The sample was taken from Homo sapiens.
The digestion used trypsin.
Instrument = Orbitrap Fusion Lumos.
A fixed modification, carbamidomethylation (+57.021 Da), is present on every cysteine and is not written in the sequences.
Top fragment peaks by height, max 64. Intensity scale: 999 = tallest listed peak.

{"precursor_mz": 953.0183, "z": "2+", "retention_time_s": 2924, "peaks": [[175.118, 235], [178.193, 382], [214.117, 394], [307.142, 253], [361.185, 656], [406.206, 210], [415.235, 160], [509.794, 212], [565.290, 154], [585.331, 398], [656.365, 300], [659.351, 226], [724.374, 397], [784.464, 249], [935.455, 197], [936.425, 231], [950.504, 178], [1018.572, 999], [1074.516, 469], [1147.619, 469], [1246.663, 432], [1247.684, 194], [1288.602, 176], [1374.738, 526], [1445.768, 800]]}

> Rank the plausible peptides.
VNFVAGAVEPHKAPALER
Assignment confidence: high

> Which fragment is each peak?
y1 at 175.118; b2 at 214.117; b3 at 361.185; y9++ at 509.794; y5 at 585.331; y6 at 656.365; b7 at 659.351; y7 at 784.464; y9 at 1018.572; y10 at 1147.619; y13 at 1374.738; y14 at 1445.768